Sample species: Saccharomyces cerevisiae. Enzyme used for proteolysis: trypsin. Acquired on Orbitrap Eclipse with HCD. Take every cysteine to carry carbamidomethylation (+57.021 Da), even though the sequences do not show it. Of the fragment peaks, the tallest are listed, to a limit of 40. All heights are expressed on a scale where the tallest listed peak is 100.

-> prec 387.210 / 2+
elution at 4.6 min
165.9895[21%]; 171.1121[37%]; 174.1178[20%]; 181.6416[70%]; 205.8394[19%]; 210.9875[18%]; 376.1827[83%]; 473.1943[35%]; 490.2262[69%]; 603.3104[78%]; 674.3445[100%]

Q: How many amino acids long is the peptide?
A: The peptide is 8 residues long.

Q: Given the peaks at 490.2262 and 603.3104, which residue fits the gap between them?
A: The gap is 113.0842, which matches leucine or isoleucine (L/I), residue mass 113.0841.

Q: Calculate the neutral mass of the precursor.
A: M = (m/z − 1.00728) × 2 = 772.405 Da.

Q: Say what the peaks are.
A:
171.1121 → b2
376.1827 → y4
473.1943 → y5-NH3
490.2262 → y5
603.3104 → y6
674.3445 → y7

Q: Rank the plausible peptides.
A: VALNGGDK (very strong)

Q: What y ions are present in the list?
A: y4, y5, y6 and y7.